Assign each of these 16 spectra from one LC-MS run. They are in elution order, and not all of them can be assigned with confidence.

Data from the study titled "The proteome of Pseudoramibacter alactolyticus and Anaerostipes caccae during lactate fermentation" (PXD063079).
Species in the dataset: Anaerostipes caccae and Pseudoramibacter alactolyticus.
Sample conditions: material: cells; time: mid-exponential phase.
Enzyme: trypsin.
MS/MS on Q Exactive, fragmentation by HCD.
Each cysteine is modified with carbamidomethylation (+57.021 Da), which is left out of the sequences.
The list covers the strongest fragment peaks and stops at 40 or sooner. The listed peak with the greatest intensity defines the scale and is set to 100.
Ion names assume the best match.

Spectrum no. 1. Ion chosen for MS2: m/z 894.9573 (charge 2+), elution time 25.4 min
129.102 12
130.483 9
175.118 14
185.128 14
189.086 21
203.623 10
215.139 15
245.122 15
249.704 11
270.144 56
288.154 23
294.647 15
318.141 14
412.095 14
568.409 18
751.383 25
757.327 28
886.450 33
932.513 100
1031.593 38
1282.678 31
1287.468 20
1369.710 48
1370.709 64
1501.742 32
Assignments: y1 175.118 | y9 932.513 | y13 1282.678 | y14 1369.710 | b2 189.086 | b3 288.154 | b8 757.327 | b3-H2O 270.144 | int. AI 185.128 | y14 isotope 1370.709
Best candidate: STVMSGGHVTNSAISLAR via the M+1 peak (good)

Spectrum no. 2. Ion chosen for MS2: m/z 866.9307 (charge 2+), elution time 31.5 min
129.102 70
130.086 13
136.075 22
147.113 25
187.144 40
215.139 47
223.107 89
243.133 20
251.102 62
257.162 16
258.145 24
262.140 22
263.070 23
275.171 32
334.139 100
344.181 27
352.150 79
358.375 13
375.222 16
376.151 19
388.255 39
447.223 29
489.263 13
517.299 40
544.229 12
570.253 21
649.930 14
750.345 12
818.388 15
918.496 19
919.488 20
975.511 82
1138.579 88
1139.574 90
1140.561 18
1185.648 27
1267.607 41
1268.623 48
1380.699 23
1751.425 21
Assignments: y1 147.113 | y2 275.171 | y3 388.255 | y4 517.299 | y8 918.496 | y9 975.511 | y10 1138.579 | y11 1267.607 | y12 1380.699 | b2 251.102 | b3 352.150 | y1-H2O 129.102 | y1-NH3 130.086 | y2-H2O 257.162 | y2-NH3 258.145 | b3-H2O 334.139 | b4-H2O 447.223 | a2 223.107 | int. TL-CO 187.144 | int. TL 215.139 | int. LE 243.133 | int. TLE 344.181 | Y immonium 136.075 | y10 isotope 1139.574
Best candidate: SYTLEYGSNTVEIQK via the M+1 peak (firm)

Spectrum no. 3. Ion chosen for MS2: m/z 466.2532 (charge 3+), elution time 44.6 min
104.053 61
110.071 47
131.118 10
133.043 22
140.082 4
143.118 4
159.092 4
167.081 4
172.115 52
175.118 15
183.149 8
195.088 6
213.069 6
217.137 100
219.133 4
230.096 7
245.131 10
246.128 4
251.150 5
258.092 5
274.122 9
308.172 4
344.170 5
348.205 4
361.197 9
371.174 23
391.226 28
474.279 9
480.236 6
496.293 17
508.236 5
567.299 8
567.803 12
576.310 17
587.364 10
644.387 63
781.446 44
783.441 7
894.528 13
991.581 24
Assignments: y1 175.118 | y2 361.197 | y3 474.279 | y4 587.364 | y5 644.387 | y6 781.446 | y6++ 391.226 | y7 894.528 | y8 991.581 | y8++ 496.293 | y9++ 576.310 | b2 245.131 | y2-NH3 344.170 | a2 217.137 | int. HG 195.088 | int. CP-CO 230.096 | int. IC-CO 246.128 | int. LH 251.150 | int. CP 258.092 | int. IC 274.122 | int. LHG 308.172 | int. PLH 348.205 | int. ICP 371.174 | M immonium 104.053 | H immonium 110.071 | C(cam) immonium 133.043 | W immonium 159.092
Best candidate: MICPLHGLIWR via the M+1 peak (firm)

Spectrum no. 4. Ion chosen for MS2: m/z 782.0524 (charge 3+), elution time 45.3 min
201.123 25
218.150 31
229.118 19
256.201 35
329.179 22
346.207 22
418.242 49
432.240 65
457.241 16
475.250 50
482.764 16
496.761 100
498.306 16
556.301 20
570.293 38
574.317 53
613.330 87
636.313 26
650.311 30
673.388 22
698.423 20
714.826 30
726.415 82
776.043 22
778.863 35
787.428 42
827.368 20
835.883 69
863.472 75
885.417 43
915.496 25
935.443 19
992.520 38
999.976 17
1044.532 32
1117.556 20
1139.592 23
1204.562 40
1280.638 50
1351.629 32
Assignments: y2 218.150 | y3 346.207 | y4 475.250 | y5 574.317 | y6 673.388 | y7 787.428 | y8 915.496 | y9 1044.532 | y10 1204.562 | y11 1351.629 | b2 229.118 | b4 498.306 | b5 613.330 | b6 726.415 | b7 863.472 | b7++ 432.240 | b8 992.520 | b8++ 496.761 | b9 1139.592 | b9++ 570.293 | b10++ 650.311 | b11++ 714.826 | b12++ 778.863 | b13++ 835.883 | b14++ 885.417 | y3-NH3 329.179 | y4-H2O 457.241 | b13-NH3++ 827.368 | a2 201.123 | a6 698.423 | parent-NH3+++ 776.043
Best candidate: DLLRDIHEFCEQNVVEQAK via the M+1 peak (firm)

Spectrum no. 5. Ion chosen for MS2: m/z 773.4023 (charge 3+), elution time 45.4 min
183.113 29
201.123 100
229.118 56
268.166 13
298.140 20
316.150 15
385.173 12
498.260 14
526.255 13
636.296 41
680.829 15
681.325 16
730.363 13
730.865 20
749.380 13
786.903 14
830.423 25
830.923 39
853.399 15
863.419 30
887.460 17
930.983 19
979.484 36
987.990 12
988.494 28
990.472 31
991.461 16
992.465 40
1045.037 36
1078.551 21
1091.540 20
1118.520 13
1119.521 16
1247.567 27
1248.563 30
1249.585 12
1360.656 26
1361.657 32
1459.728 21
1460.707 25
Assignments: y6 853.399 | y7 990.472 | y8 1118.520 | y9 1247.567 | y10 1360.656 | y10++ 680.829 | y11 1459.728 | y11++ 730.363 | y12++ 786.903 | y13++ 830.423 | y16++ 987.990 | b2 229.118 | y16-NH3++ 979.484 | b5-H2O 526.255 | a2 201.123 | int. LDS-H2O 298.140 | int. LDS 316.150 | y10++ isotope 681.325 | y11++ isotope 730.865 | y13++ isotope 830.923 | y16++ isotope 988.494 | y8 isotope 1119.521 | y9 isotope 1248.563 | y10 isotope 1361.657
Best candidate: EVLDSLSIVIEQHEEEYRK via the M+2 peak (firm)

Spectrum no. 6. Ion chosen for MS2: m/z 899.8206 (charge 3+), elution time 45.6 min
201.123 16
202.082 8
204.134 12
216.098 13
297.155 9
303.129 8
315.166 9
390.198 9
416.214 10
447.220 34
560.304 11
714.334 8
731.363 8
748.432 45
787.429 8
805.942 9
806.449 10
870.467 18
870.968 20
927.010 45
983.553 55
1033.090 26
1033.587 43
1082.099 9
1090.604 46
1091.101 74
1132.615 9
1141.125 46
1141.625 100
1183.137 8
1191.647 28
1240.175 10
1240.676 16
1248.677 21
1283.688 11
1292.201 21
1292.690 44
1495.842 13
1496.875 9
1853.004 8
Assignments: y2 204.134 | y4 390.198 | y5 447.220 | y6 560.304 | y8 787.429 | y11 1141.625 | y12 1240.676 | y14 1495.842 | y14++ 748.432 | y15++ 805.942 | y16++ 870.467 | y17 1853.004 | y17++ 927.010 | y18++ 983.553 | y19++ 1033.090 | y20++ 1090.604 | y21++ 1141.125 | y22++ 1191.647 | y23++ 1248.677 | b2 201.123 | b3 315.166 | b4 416.214 | b7 731.363 | y20-NH3++ 1082.099 | y21-NH3++ 1132.615 | y22-NH3++ 1183.137 | b3-H2O 297.155 | b7-NH3 714.334 | int. SN 202.082 | int. NT 216.098 | int. SNT 303.129 | y15++ isotope 806.449 | y16++ isotope 870.968 | y19++ isotope 1033.587 | y20++ isotope 1091.101
Best candidate: LSNTTDVILEDVRVPKENLLGGEGK via the M+1 peak (firm)

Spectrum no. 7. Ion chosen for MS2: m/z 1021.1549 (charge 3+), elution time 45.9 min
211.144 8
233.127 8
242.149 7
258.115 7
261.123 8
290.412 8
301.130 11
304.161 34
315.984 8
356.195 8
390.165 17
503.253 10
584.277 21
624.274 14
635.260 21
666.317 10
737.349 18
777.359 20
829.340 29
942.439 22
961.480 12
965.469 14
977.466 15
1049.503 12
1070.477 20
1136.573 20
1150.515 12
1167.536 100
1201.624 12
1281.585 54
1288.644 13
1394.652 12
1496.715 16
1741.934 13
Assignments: y2 304.161 | y5 635.260 | y7 829.340 | y8 942.439 | y10 1070.477 | y11 1167.536 | y11++ 584.277 | y12 1281.585 | y13 1394.652 | b2 211.144 | b4 503.253 | b5 666.317 | b6 737.349 | b8 965.469 | y11-NH3 1150.515 | b3-H2O 356.195 | int. PY-CO 233.127 | int. GAL 242.149 | int. PY 261.123 | int. PYE 390.165
Best candidate: LPYEYALDGISNTQTINPGALGHSEDER via the M+1 peak (tentative); alternatively LPYEYALDGISN(deam)TQTINPGALGHSEDER (speculative); alternatively LPYEYALDGISNTQ(deam)TINPGALGHSEDER (speculative)
The 1 Da shift has two readings: isotope or deamidation.

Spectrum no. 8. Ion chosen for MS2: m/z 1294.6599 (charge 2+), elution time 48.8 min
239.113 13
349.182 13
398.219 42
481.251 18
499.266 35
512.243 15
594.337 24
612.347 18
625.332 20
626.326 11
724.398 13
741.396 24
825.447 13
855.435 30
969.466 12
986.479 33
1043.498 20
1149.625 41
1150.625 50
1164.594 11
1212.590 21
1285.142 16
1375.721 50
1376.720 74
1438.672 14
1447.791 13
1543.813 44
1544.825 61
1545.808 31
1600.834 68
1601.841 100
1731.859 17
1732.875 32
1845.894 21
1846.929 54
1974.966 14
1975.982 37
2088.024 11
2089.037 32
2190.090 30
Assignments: y3 349.182 | y4 512.243 | y5 625.332 | y6 724.398 | y7 825.447 | y10 1149.625 | y12 1375.721 | y14 1543.813 | y15 1600.834 | y16 1731.859 | y17 1845.894 | y18 1974.966 | y19 2088.024 | b3 398.219 | b4 499.266 | b5 612.347 | b6 741.396 | b7 855.435 | b8 986.479 | b9 1043.498 | b4-H2O 481.251 | b5-H2O 594.337 | parent-NH3++ 1285.142 | int. HT 239.113 | y10 isotope 1150.625 | y12 isotope 1376.720 | y14 isotope 1544.825 | y15 isotope 1601.841 | y16 isotope 1732.875 | y18 isotope 1975.982 | y19 isotope 2089.037
Best candidate: FLHTLENMGPAPEPNLTVLYSSR via the M+2 peak (firm)

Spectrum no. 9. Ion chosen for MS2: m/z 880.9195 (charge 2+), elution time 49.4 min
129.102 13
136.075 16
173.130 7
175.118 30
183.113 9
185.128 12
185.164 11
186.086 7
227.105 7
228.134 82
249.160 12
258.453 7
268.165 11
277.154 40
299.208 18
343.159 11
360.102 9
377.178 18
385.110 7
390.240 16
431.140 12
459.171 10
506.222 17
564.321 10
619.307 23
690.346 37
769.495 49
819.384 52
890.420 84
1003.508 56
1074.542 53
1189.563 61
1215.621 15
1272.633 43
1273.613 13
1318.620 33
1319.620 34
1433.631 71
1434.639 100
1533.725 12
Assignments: y1 175.118 | y3 377.178 | y4 506.222 | y5 619.307 | y6 690.346 | y7 819.384 | y8 890.420 | y9 1003.508 | y10 1074.542 | y11 1189.563 | y12 1318.620 | y13 1433.631 | b3 228.134 | int. AL 185.128 | int. DED 360.102 | int. DEDA 431.140 | int. VDED 459.171 | y12 isotope 1319.620 | y13 isotope 1434.639
Best candidate: GGLVDEDALAEALESDR via the M+1 peak (firm)

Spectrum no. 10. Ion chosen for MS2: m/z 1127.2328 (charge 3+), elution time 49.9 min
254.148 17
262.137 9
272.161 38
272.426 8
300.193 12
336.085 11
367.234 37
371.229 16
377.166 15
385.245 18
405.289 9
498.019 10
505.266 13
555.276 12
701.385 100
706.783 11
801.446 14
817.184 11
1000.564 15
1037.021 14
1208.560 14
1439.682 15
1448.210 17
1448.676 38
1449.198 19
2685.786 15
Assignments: y2 262.137 | y3 377.166 | y4 505.266 | y6 701.385 | y9 1000.564 | y24++ 1448.676 | b3 272.161 | b4 385.245 | y24-H2O++ 1439.682 | b3-H2O 254.148 | b4-H2O 367.234 | int. SLV 300.193 | int. AVTV 371.229 | int. PVKDD 555.276
Best candidate: ALSLVPIHEEM(ox)HQVEN(deam)WDYAVTVPVKDDK (tentative); alternatively ALSLVPIHEEM(ox)HQVENWDYAVTVPVKDDK via the M+1 peak (speculative); alternatively ALSLVPIHEEM(ox)HQ(deam)VENWDYAVTVPVKDDK (speculative); alternatively ALSLVPIHEEMHQVENW(ox)DYAVTVPVKDDK via the M+1 peak (speculative)

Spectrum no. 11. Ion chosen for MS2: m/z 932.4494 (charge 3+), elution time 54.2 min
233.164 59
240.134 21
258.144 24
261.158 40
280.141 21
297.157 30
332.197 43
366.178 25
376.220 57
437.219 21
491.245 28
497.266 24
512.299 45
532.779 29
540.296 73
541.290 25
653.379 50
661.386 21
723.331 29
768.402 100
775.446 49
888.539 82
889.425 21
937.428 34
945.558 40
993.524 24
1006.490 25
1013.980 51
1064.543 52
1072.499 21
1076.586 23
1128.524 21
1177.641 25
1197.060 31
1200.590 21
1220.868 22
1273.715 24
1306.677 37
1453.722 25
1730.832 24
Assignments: y3 376.220 | y4 491.245 | y6 723.331 | y8 937.428 | y14 1730.832 | y17++ 1013.980 | b2 261.158 | b3 332.197 | b5 540.296 | b6 653.379 | b7 768.402 | b9 993.524 | b9++ 497.266 | b10 1064.543 | b10++ 532.779 | b11 1177.641 | b12 1306.677 | b13 1453.722 | y2-NH3 258.144 | a2 233.164 | a5 512.299 | int. AAH 280.141 | int. PQA 297.157 | int. HLD 366.178
Best candidate: LFAAHLDPQALEFM(ox)EKDVTMDTQK via the M+1 peak (firm)

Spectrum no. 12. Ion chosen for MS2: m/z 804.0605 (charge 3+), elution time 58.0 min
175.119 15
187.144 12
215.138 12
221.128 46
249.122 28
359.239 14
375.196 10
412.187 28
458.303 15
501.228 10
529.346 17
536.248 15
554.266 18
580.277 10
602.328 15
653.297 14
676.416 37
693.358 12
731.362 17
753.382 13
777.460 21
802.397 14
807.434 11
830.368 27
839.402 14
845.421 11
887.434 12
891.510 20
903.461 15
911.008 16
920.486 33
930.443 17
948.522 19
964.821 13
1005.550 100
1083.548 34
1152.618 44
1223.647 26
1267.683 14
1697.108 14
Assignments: y1 175.119 | y3 359.239 | y4 458.303 | y5 529.346 | y6 676.416 | y7 777.460 | y8 891.510 | y9 948.522 | y10 1005.550 | y11 1152.618 | y12 1223.647 | b2 249.122 | b3 412.187 | b5 554.266 | b5-H2O 536.248 | a2 221.128
Best candidate: TFYAAAFGDGGQAFGGNTFAVALR via the M+1 peak (firm)

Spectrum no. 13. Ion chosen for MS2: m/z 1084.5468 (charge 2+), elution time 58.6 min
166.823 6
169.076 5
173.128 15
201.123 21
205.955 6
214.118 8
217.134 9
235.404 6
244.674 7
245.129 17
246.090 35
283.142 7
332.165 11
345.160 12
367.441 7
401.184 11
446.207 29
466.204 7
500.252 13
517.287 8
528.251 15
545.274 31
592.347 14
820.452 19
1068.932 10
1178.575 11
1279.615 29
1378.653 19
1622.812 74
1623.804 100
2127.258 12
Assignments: y5 592.347 | y7 820.452 | y11 1178.575 | y12 1279.615 | y15 1622.812 | b2 201.123 | b3 332.165 | b4 446.207 | b5 545.274 | b5-NH3 528.251 | a2 173.128 | int. NV 214.118 | int. PF-CO 217.134 | int. PF 245.129 | int. MN 246.090 | int. MNV 345.160 | y15 isotope 1623.804
Best candidate: SLMNVPFVTGDADLDAQFVK via the M+1 peak (good)

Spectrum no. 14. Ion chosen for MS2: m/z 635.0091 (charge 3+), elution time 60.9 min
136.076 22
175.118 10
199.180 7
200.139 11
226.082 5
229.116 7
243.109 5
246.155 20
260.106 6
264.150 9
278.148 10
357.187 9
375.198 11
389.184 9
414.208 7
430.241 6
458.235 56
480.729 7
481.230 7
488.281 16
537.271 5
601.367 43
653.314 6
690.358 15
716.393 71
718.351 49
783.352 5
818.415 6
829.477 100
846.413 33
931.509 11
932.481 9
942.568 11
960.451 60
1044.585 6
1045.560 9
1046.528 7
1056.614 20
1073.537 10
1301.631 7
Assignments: y1 175.118 | y2 246.155 | y3 375.198 | y4 488.281 | y5 601.367 | y6 716.393 | y7 829.477 | y8 942.568 | y9 1056.614 | b3 357.187 | b4 458.235 | b5++ 278.148 | b6 718.351 | b7 846.413 | b8 960.451 | b8++ 480.729 | b9 1073.537 | b9++ 537.271 | a4 430.241 | a6 690.358 | a7 818.415 | int. ID 229.116 | int. QN 243.109 | int. PYQ 389.184 | Y immonium 136.076 | b8++ isotope 481.230
Best candidate: RAETPYQNIIDLLEAR via the M+1 peak (firm)

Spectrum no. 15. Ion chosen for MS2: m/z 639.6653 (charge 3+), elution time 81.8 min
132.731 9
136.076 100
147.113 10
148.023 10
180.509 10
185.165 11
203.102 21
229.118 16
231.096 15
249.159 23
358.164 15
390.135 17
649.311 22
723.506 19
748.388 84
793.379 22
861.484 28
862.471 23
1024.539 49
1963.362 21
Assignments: y1 147.113 | y5 649.311 | y6 748.388 | y7 861.484 | y8 1024.539 | b2 231.096 | b8 793.379 | a2 203.102 | int. VE 229.118 | int. EEM 390.135 | Y immonium 136.076
Best candidate: TEATGYGLVYIVEEMLK via the M+1 peak (good)

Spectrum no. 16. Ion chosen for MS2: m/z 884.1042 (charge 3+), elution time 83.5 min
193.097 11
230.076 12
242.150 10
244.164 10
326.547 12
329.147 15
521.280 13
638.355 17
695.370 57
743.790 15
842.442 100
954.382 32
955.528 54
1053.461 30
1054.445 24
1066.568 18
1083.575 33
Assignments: y6 638.355 | y7 695.370 | y8 842.442 | y9 955.528 | y10 1083.575 | b9 954.382 | b10 1053.461 | y10-NH3 1066.568 | a2 193.097 | int. ND 230.076 | int. LQ 242.150 | int. VND 329.147
Best candidate: GYASDM(ox)ALEVVNDALQIFGGTGYLK via the M+2 peak (good)